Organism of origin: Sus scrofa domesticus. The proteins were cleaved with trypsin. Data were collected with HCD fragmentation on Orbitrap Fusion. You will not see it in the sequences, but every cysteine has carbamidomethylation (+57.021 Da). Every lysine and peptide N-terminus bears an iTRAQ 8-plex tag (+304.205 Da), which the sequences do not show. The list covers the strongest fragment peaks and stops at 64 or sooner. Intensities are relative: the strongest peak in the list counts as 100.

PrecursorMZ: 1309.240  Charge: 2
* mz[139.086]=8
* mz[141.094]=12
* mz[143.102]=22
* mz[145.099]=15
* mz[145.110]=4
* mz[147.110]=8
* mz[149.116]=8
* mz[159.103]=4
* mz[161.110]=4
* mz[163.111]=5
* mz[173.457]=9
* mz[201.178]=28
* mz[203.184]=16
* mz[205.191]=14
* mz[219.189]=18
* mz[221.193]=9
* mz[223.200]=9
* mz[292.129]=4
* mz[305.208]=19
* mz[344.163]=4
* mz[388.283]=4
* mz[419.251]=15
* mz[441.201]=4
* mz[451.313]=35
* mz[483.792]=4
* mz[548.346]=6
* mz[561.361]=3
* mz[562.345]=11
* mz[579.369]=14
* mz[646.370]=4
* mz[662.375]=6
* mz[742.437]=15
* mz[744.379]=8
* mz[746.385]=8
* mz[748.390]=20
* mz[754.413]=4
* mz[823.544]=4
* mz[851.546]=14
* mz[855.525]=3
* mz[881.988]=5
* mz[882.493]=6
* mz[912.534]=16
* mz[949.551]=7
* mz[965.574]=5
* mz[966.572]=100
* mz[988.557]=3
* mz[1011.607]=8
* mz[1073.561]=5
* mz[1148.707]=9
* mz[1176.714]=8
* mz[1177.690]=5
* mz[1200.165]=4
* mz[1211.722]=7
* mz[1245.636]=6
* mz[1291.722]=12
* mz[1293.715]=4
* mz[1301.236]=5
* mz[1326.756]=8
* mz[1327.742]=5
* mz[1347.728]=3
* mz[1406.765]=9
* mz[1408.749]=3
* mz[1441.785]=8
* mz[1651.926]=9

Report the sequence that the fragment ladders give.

Precursor (2+) at m/z 1309.240: neutral mass 2616.465 Da.

Series: y; read from: C-terminus; start: water plus a proton (19.018):
y1 451.313: +432.295 = K(+304.21)
y2 579.369: +128.056 = Q
y3 742.437: +163.068 = Y
y4 855.525: +113.088 = L/I
y5 912.534: +57.009 = G
y6 1011.607: +99.073 = V
y8 1211.722: +200.115 = perhaps L/I + S, or T + V (order unknown)
y9 1326.756: +115.034 = D
y10 1441.785: +115.029 = maybe D
y12 1651.926: +210.141 = perhaps L/I + P (order unknown)
MH+ exceeds the last y ion by 965.55, corresponding to a gap (residues unknown)

The b series goes from the N-terminus, and its starting value is a proton (1.007):
b1 419.251: +418.244 = N with the terminal +304.21
b2 851.546: +432.295 = K(+304.21)
b3 966.572: +115.026 = D
b5 1176.714: +210.142 = perhaps L/I + P (order unknown)
b6 1291.722: +115.008 = maybe D
b7 1406.765: +115.043 = D

The steps fix NKD[gap 210.142][gap 115.008]D[gap 200.115]VGLYQK, where a mass stands for residues that they leave open. L stands for leucine or isoleucine, which have the same mass.

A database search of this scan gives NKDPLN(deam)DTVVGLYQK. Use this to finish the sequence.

- PL: calculated 210.137, observed 210.142
- N(deam): calculated 115.027, observed 115.008
- TV: calculated 200.116, observed 200.115
The whole peptide comes to 2616.489 Da, against 2616.465 measured.

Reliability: 0.99
Peak identities: 451.313 = y1, 579.369 = y2, 742.437 = y3, 855.525 = y4, 912.534 = y5, 1011.607 = y6, 1211.722 = y8, 1326.756 = y9, 1441.785 = y10, 1651.926 = y12, 419.251 = b1, 851.546 = b2, 966.572 = b3, 1176.714 = b5, 1291.722 = b6, 1406.765 = b7, 754.413 = b8^2+, 881.988 = b11^2+, 561.361 = y2-H2O, 562.345 = y2-NH3, 949.551 = b3-NH3, 823.544 = a2, 292.129 = YQ internal, 882.493 = b11^2+ 13C